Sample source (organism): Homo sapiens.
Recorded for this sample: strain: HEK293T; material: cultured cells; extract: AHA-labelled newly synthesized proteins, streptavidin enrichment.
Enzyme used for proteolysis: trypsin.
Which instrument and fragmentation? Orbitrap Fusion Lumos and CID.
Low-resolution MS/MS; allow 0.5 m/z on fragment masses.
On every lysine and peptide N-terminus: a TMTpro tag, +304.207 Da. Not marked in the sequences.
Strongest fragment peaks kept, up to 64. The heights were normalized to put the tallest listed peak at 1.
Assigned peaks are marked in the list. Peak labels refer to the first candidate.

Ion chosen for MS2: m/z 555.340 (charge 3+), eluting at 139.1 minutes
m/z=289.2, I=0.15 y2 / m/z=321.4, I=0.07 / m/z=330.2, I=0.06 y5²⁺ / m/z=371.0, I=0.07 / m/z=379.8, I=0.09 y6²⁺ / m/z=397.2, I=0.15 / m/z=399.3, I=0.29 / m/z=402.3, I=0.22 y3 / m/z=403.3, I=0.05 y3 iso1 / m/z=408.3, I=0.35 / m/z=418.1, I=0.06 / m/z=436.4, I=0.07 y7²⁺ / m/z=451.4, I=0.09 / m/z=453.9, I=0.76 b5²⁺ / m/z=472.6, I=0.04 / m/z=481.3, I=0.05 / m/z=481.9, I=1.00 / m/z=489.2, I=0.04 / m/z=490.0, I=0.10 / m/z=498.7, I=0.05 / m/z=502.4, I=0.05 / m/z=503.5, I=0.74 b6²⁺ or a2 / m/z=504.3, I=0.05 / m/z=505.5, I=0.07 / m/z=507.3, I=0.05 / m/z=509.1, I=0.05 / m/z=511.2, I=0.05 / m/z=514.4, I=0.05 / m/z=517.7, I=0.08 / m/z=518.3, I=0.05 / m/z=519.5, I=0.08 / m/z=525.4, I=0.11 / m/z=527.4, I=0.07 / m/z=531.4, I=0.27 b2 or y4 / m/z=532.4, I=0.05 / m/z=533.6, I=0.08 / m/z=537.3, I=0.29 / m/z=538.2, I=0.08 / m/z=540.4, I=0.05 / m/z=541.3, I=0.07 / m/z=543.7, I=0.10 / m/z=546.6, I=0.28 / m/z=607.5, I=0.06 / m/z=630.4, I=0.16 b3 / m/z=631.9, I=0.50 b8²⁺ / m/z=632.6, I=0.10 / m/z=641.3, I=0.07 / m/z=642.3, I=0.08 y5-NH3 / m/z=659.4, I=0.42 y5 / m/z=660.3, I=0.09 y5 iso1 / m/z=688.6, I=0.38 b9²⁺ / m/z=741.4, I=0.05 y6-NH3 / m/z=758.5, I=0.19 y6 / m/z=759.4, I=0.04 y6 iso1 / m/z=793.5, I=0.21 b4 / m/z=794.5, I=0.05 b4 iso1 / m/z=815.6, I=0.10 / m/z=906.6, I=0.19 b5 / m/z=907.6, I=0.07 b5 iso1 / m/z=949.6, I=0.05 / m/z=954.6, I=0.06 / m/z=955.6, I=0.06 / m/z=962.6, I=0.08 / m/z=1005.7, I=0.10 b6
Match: ILVYLVQEINR (confident, 99%)
PTMs: only the fixed ones; Chemical formula: C71[13C]7H131N17[15N]2O20; Calculated monoisotopic mass: 1662.9993 Da; Backbone bonds with an ion: 6 of 10; Organism: Homo sapiens; Measured neutral mass: 1662.998 Da; Order not shown by the fragments: I1-V3, Q7-E8, N10-R11